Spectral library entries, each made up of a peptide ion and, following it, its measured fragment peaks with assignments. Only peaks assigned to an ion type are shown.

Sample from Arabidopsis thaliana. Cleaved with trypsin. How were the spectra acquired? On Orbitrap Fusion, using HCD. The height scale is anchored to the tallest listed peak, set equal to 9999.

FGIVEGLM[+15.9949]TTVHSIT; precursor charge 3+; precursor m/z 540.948
104.052(3252) immonium M
110.071(1970) immonium H
120.065(3260) y1
120.080(9999) immonium F
205.097(2627) b2
286.140(1372) internal VEG
318.182(3126) b3
439.228(1683) y4-H2O
457.243(2370) y4
603.317(2872) b6
688.408(1305) a7
716.398(1554) b7
758.405(2470) y7
Estimated probability: 0.99

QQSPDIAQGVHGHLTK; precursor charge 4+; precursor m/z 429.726
101.071(1017) a1
110.071(3010) immonium H
129.102(4074) y1-H2O
130.086(2469) y1-NH3
147.113(3601) y1
185.092(968) internal SP
195.088(1852) internal HG
200.103(2739) internal AQ
213.087(4721) internal PD
230.150(1378) y2-H2O
239.114(2438) b2-H2O
240.098(4755) b2-NH3
248.160(5195) y2
251.150(1085) internal HL
257.124(5078) b2
300.120(3286) internal SPD
308.173(1434) internal GHL
326.146(3217) b3-H2O
327.131(3933) b3-NH3
344.157(3654) b3
346.696(4548) y6++
361.245(1433) y3
424.741(3318) y8++
479.765(3613) y9-H2O++
480.260(6874) y9-NH3++
488.771(1345) y9++
498.304(1166) y4
524.289(3728) y10++
538.227(9999) b5-H2O
555.326(4509) y5
556.237(4328) b5
651.312(1594) b6-H2O
652.299(1327) b6-NH3
669.319(1929) b6
692.385(4665) y6
791.451(882) y7
848.475(3935) y8
Estimated probability: 0.99

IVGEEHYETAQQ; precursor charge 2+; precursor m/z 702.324
101.071(1518) immonium Q
110.071(576) immonium H
129.065(601) y1-H2O
130.049(6171) y1-NH3
147.076(9999) y1
173.092(525) internal TA
185.164(9374) a2
200.102(1123) internal AQ
213.160(3471) b2
257.124(5165) y2-H2O
258.108(5292) y2-NH3
267.109(597) internal EH
270.180(549) b3
275.135(1793) y2
329.142(567) y3-NH3
453.172(1434) internal GEEH
531.217(510) internal HYET
559.217(565) internal EEHY
637.333(1089) a6
665.323(2839) b6
859.356(651) y7-NH3
957.434(3730) b8
1040.470(3012) b9-H2O
1058.478(2304) b9
1101.525(603) a10
1111.508(2688) b10-H2O
1129.516(4389) b10
1174.460(1520) y10-NH3
1191.491(2035) y10
1257.573(2766) b11
Estimated probability: 0.99

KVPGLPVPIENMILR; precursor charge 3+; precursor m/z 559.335
155.082(608) internal PG
169.133(824) internal VP-CO
175.119(1504) y1
197.128(658) internal VP
211.144(1396) b2-NH3
268.166(3152) internal PGL
288.204(726) y2
296.695(2209) b6++
340.185(652) internal PIE
382.245(818) b4
401.290(812) y3
407.266(513) internal LPVP
464.289(3476) internal PGLPV
467.334(1015) a5
478.303(1182) b5-NH3
493.279(4067) y8++
495.330(8085) b5
532.324(781) y4
592.388(688) b6
646.372(2707) y5
691.451(3020) b7
775.417(6581) y6
888.503(2029) y7
985.552(9999) y8
Estimated probability: 0.99